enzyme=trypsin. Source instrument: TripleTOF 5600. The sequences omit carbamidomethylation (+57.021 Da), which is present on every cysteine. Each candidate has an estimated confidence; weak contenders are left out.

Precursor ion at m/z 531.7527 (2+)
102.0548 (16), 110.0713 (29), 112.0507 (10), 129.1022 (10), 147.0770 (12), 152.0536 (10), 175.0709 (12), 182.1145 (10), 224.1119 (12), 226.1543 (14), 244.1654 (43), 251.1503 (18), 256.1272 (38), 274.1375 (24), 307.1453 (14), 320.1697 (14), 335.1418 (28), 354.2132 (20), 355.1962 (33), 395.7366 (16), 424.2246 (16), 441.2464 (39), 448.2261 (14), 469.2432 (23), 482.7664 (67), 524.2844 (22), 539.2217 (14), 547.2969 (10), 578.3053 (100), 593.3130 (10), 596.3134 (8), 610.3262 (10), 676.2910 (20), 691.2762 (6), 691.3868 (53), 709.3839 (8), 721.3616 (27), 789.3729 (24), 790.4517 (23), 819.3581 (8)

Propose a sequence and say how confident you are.
SSVLHS[+79.9663]QPK - 99%

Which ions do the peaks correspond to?
immonium H (110.0713); y1-H2O (129.1022); a2 (147.0770); b2 (175.0709); y2-H2O (226.1543); y2 (244.1654); int(LH) (251.1503); b3-H2O (256.1272); b3 (274.1375); y3-H2O (354.2132); y3-NH3 (355.1962); y7-H3PO4(2+) (395.7366); y4-H3PO4 (441.2464); precursor-H3PO4(2+) (482.7664); b5 (524.2844); y4 (539.2217); y5-H3PO4 (578.3053); b6-H3PO4 (593.3130); y5 (676.2910); b6 (691.2762); y6-H3PO4 (691.3868); b7-H3PO4 (721.3616); y6 (789.3729); y7-H3PO4 (790.4517)